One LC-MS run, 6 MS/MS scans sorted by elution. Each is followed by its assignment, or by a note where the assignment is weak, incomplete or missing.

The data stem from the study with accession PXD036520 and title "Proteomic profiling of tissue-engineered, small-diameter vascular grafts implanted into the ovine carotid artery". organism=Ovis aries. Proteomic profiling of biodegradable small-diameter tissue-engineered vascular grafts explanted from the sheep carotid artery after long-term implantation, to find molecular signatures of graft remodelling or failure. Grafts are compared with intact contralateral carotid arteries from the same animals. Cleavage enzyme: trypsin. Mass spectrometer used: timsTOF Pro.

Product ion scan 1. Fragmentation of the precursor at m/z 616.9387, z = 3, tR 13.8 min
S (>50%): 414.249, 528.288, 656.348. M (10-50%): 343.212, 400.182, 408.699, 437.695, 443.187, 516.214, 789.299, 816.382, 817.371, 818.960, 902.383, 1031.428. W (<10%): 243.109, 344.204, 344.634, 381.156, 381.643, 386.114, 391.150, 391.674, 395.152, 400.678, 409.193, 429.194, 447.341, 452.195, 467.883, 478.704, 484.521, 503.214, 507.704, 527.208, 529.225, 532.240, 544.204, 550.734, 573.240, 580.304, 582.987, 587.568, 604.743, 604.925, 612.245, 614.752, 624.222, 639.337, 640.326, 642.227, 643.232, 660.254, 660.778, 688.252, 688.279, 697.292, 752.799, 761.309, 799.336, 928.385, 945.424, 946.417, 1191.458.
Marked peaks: 243.109 QN internal, 343.212 y3+, 395.152 b6++, 400.182 y7-NH3++, 408.699 y7++, 414.249 y4+, 443.187 b7-NH3++, 507.704 b8-NH3++, 516.214 b8++, 527.208 b4+, 528.288 y5+, 624.222 b5-H2O+, 642.227 b5+, 643.232 b5+ 13C, 656.348 y6+, 660.254 b10++, 752.799 b12++, 761.309 a6+, 789.299 b6+, 799.336 y7-NH3+, 816.382 y7+, 902.383 b7+, 928.385 y8-NH3+, 945.424 y8+, 1031.428 b8+, 1191.458 b9+
Best match: TQC[Carbamidomethyl]HDFLEC[Carbamidomethyl]QNAPAR isolated at M+2 99%
Calculated monoisotopic mass: 1845.7887 Da
Measured neutral mass: 1847.794 Da (M+2 peak)
Order not shown by the fragments: T1-H4, P13-R15

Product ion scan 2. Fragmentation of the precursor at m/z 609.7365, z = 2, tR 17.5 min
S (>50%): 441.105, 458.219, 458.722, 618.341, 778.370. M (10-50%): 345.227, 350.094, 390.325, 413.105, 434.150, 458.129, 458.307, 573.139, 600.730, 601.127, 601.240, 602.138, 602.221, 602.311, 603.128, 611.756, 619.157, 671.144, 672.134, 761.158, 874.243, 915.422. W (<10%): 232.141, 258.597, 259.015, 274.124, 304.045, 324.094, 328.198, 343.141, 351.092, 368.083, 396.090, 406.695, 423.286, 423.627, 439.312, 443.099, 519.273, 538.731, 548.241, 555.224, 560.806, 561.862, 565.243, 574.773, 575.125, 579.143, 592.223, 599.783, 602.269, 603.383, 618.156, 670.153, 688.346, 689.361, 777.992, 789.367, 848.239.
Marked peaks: 232.141 y2+, 274.124 C[Carbamidomethyl]L internal, 304.045 b2+, 328.198 y3-NH3+, 345.227 y3+, 413.105 a3+, 434.150 C[Carbamidomethyl]C[Carbamidomethyl]L internal, 441.105 b3+, 458.129 C[Carbamidomethyl]HC[Carbamidomethyl] internal, 458.219 y7++, 458.307 y4+, 458.722 y7++ 13C, 573.139 a4+, 600.730 p-H2O++, 601.127 b4+, 618.156 C[Carbamidomethyl]HC[Carbamidomethyl]C[Carbamidomethyl] internal, 618.341 y5+, 761.158 b5+, 778.370 y6+, 874.243 b6+, 915.422 y7+
Best match: C[Pyro-carbamidomethyl]C[Carbamidomethyl]HC[Carbamidomethyl]C[Carbamidomethyl]LLGR 90%
Calculated monoisotopic mass: 1217.4562 Da
Measured neutral mass: 1217.458 Da
Order not shown by the fragments: C1-C2, G8-R9

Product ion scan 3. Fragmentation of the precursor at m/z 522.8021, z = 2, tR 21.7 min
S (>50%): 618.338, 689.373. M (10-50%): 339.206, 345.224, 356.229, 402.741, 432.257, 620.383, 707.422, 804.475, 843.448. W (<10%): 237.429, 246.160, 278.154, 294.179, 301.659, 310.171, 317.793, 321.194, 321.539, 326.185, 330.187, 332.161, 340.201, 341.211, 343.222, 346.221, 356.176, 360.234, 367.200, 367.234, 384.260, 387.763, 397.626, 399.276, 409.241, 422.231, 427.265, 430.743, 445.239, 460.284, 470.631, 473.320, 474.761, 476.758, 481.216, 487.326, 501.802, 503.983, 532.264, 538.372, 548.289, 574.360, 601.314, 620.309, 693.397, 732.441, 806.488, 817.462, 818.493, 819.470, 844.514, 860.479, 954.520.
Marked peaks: 246.160 y2+, 339.206 b3-NH3+, 345.224 y3+, 356.229 b3+, 399.276 a4+, 422.231 y7-NH3++, 427.265 b4+, 430.743 y7++, 432.257 y4+, 601.314 y5-NH3+, 618.338 y5+, 689.373 y6+, 843.448 y7-NH3+, 860.479 y7+
Best match: ALK[Carbamyl]AWSVAR 90%
Calculated monoisotopic mass: 1043.5876 Da
Measured neutral mass: 1043.590 Da
Order not shown by the fragments: A1-L2, A8-R9

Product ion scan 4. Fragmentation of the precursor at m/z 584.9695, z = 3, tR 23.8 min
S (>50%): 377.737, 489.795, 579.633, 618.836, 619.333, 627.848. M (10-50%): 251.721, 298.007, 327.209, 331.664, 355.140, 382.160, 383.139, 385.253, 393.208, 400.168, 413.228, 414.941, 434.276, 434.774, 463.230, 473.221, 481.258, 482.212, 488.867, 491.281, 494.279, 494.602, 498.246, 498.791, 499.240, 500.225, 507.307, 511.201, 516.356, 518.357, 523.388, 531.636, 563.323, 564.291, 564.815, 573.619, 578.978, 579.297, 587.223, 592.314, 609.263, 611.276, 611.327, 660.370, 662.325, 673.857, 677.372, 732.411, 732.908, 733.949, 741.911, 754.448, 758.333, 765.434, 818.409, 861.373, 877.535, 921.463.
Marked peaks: 327.209 y5++, 377.737 y6++, 382.160 b3-H2O+, 383.139 b3-NH3+, 400.168 b3+, 434.276 y7++, 482.212 b4-NH3+, 489.795 y8-H2O++, 494.602 y12+++, 498.791 y8++, 499.240 b4+, 500.225 b8++, 507.307 HLQK internal, 516.356 y4+, 563.323 y9++, 578.978 p-H2O+++, 579.297 p-NH3+++, 618.836 y10-H2O++, 619.333 y10-NH3++, 627.848 y10++, 677.372 y11++, 732.411 y12-H2O++, 754.448 y6+
Best match: C[Pyro-carbamidomethyl]KQVEEELTHLQKK 70%
Measured neutral mass: 1751.887 Da

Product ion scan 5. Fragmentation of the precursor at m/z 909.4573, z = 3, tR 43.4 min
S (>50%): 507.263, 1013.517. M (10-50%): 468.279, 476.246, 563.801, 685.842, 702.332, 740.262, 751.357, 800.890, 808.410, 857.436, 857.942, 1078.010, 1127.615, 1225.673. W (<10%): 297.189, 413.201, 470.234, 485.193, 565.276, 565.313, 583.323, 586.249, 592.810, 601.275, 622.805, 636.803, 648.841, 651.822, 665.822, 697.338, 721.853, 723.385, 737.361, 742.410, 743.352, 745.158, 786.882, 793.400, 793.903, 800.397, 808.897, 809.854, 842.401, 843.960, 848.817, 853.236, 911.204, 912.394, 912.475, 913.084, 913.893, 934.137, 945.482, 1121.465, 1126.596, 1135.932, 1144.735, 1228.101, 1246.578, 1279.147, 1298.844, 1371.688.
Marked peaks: 468.279 b5+, 485.193 PEEE internal, 507.263 y9++, 563.801 y10++, 685.842 b13++, 702.332 y6+, 751.357 b14++, 800.890 b15++, 857.436 b16++, 857.942 y16++, 1013.517 y9+, 1126.596 y10+, 1225.673 y11+, 1228.101 y22++, 1246.578 b23-NH3++
Best match: VATPVDWKN[Deamidated]GDSVMVLPTIPEEEAK 80%
Measured neutral mass: 2725.350 Da

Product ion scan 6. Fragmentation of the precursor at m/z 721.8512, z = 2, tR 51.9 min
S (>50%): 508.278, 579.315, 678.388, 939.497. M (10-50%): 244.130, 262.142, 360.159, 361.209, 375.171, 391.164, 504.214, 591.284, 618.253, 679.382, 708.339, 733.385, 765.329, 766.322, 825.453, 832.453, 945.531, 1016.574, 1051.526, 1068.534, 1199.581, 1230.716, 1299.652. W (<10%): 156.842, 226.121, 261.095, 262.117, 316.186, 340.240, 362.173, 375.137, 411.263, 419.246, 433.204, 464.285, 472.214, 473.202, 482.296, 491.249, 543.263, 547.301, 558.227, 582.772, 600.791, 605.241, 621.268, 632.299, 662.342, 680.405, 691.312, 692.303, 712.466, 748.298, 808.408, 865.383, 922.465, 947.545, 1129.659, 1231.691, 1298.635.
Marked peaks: 226.121 b2-H2O+, 244.130 b2+, 262.117 NF internal, 262.142 y2+, 360.159 VME internal, 361.209 y3+, 362.173 FVD internal, 375.137 MEN internal, 375.171 b3+, 391.164 ENF internal, 491.249 y4-NH3+, 504.214 b4+, 508.278 y4+, 579.315 y5+, 591.284 y10-H2O++, 618.253 b5+, 678.388 y6+, 748.298 b6-NH3+, 765.329 b6+, 825.453 y7+, 922.465 y8-NH3+, 939.497 y8+, 1068.534 y9+, 1199.581 y10+, 1298.635 y11+
Best match: [Carbamyl]-TVMENFVAFVDK 90%
Calculated monoisotopic mass: 1441.6912 Da
Measured neutral mass: 1441.688 Da
Order not shown by the fragments: D11-K12